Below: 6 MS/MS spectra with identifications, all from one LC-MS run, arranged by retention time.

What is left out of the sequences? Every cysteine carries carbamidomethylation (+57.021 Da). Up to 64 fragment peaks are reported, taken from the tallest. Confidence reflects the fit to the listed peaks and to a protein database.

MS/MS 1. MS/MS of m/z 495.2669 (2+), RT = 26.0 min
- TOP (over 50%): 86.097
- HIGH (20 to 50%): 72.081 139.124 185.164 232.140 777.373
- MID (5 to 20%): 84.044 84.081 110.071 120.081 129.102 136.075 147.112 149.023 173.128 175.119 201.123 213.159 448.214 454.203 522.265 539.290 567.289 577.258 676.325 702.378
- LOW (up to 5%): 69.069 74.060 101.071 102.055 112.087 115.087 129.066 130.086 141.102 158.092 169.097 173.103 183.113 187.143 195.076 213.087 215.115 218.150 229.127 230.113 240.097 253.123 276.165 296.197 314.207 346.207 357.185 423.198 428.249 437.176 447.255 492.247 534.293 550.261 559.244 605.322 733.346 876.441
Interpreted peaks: 175.119 y1 | 232.140 y2 | 448.214 y4 | 577.258 y5 | 676.325 y6 | 777.373 y7 | 876.441 y8 | 213.159 b2 | 314.207 b3 | 158.092 y1-NH3 | 215.115 y2-NH3 | 559.244 y5-H2O | 296.197 b3-H2O | 185.164 a2 | 173.128 int VT-CO | 183.113 int VT-H2O | 201.123 int VT | 72.081 V immonium | 74.060 T immonium | 84.044 E-H2O immonium | 86.097 L/I immonium | 102.055 E immonium | 112.087 R-NH3 immonium
Peptide call: IVTVETDGR 99%
Mods: none | Precursor error: +0.3 ppm | Source protein: T-complex protein 1 subunit gamma (A0A3Q0KEY1)

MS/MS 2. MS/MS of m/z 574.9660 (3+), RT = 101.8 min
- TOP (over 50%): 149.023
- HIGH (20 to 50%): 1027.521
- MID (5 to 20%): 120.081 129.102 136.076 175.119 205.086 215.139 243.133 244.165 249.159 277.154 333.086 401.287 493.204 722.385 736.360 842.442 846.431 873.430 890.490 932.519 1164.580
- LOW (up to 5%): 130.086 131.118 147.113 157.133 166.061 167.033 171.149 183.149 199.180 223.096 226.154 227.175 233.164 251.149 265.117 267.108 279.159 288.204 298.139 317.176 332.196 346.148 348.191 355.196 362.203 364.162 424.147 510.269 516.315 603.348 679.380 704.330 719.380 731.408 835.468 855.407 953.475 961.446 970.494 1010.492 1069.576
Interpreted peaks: 147.113 y1 | 244.165 y2 | 510.269 y4 | 736.360 y6 | 873.430 y7 | 243.133 b2 | 129.102 y1-H2O | 130.086 y1-NH3 | 226.154 y2-H2O | 355.196 y3-H2O | 855.407 y7-H2O | 719.380 b6-H2O | 215.139 a2 | 332.196 int LAF | 346.148 int HPE-H2O | 348.191 int YLA | 364.162 int HPE | 493.204 int PEHE | 120.081 F immonium | 136.076 Y immonium
Peptide call: LEYLAFLHPEHEPK 90%
Mods: none | Precursor error: -0.9 ppm | Source protein: Reticulocalbin-3 (G4V611)
Probably co-isolated: ICGDIHGQYYDLLR [z=3] - 175.119 y1 | 288.204 y2 | 401.287 y3 | 516.315 y4 | 679.380 y5 | 842.442 y6 | 970.494 y7 | 1027.521 y8 | 1164.580 y9

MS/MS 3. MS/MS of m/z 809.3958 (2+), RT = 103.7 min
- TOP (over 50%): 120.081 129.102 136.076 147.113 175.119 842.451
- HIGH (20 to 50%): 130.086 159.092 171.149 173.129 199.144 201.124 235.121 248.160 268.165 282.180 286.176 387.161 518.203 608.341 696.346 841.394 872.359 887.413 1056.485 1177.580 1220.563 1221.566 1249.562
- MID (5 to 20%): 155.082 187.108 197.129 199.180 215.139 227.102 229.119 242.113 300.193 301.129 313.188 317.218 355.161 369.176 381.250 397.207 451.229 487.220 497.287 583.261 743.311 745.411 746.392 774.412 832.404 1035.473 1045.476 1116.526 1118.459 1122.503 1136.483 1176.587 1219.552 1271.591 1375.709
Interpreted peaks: 147.113 y1 | 317.218 y3 | 608.341 y5 | 842.451 y7 | 129.102 y1-H2O | 130.086 y1-NH3 | 300.193 y3-NH3 | 583.261 int PHYQG | 696.346 int PHYQGI | 120.081 F immonium | 136.076 Y immonium | 159.092 W immonium
Peptide call: GDFGWNVPHYQGIK 90%
Mods: none | Precursor error: +2.1 ppm

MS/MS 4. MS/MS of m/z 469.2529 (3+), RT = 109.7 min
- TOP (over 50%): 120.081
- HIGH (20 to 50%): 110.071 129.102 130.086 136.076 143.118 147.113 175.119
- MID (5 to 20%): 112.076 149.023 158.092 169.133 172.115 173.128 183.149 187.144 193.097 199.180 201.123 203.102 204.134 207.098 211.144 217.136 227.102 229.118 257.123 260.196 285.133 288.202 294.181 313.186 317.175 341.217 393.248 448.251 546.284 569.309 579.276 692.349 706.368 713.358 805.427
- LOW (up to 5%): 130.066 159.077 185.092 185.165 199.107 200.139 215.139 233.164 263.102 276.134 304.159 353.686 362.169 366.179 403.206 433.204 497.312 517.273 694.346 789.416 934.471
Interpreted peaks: 147.113 y1 | 294.181 y2 | 569.309 y4 | 706.368 y5 | 353.686 y5^2+ | 805.427 y6 | 934.471 y7 | 517.273 y8^2+ | 203.102 b2 | 129.102 y1-H2O | 130.086 y1-NH3 | 185.092 b2-H2O | 366.179 int EVH | 110.071 H immonium | 120.081 F immonium
Peptide call: TTGIVEVHFQFK 99%
Mods: none | Precursor error: -2.3 ppm

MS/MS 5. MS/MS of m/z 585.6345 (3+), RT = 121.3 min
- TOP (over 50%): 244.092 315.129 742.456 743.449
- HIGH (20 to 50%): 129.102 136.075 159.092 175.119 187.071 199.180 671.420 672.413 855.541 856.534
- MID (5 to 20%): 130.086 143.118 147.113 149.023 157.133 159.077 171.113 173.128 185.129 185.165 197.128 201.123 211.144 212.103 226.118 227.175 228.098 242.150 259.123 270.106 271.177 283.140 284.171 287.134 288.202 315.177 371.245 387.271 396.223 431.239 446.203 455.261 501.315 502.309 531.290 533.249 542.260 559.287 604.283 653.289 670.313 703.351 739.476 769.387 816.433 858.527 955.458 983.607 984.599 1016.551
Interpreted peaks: 147.113 y1 | 284.171 y2 | 542.260 y4 | 670.313 y5 | 769.387 y6 | 955.458 y7 | 446.203 b4 | 559.287 b5 | 129.102 y1-H2O | 130.086 y1-NH3 | 653.289 y5-NH3 | 531.290 a5 | 136.075 Y immonium | 159.092 W immonium
Peptide call: YPNAIIQWVQEEHK 90%
Mods: none | Precursor error: +1.7 ppm | Source protein: 2-oxoglutarate dehydrogenase complex component E1 (A0A3Q0KF78)

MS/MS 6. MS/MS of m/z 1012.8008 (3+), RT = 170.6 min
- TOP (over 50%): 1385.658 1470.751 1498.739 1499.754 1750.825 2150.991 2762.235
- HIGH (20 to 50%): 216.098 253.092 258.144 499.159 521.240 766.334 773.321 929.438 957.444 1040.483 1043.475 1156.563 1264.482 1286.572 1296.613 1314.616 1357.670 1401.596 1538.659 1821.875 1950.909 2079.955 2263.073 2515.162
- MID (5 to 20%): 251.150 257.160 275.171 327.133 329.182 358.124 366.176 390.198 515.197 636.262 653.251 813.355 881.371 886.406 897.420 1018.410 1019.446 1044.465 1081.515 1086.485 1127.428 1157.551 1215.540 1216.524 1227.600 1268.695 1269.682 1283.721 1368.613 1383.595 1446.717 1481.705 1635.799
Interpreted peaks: 275.171 y2 | 390.198 y3 | 521.240 y4 | 636.262 y5 | 773.321 y6 | 886.406 y7 | 957.444 y8 | 1086.485 y9 | 1215.540 y10 | 1286.572 y11 | 1401.596 y12 | 1538.659 y13 | 216.098 b2 | 329.182 b3 | 929.438 b8 | 1043.475 b9 | 1156.563 b10 | 1227.600 b11 | 1314.616 b12 | 1385.658 b13 | 1498.739 b14 | 1635.799 b15 | 1750.825 b16 | 1821.875 b17 | 1950.909 b18 | 2079.955 b19 | 1040.483 b19^2+ | 2150.991 b20 | 2762.235 b25 | 257.160 y2-H2O | 258.144 y2-NH3 | 1383.595 y12-H2O | 1296.613 b12-H2O | 1481.705 b14-NH3 | 1357.670 a13 | 1470.751 a14 | 251.150 int LH | 253.092 int HD | 366.176 int LHD | 499.159 int HDMD | 1499.754 b14 isotope
Peptide call: SQLEAERDNLASALHDAEEALHDMDQK 99%
Mods: none | Precursor error: -2.8 ppm

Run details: The sample was sourced from Schistosoma mansoni. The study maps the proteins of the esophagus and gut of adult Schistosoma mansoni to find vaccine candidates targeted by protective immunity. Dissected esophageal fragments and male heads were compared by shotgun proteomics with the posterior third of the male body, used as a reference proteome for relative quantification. Conditions of this sample: material: male head; time: adult, 45 days after mouse infection; sex: male. For digestion, trypsin was used.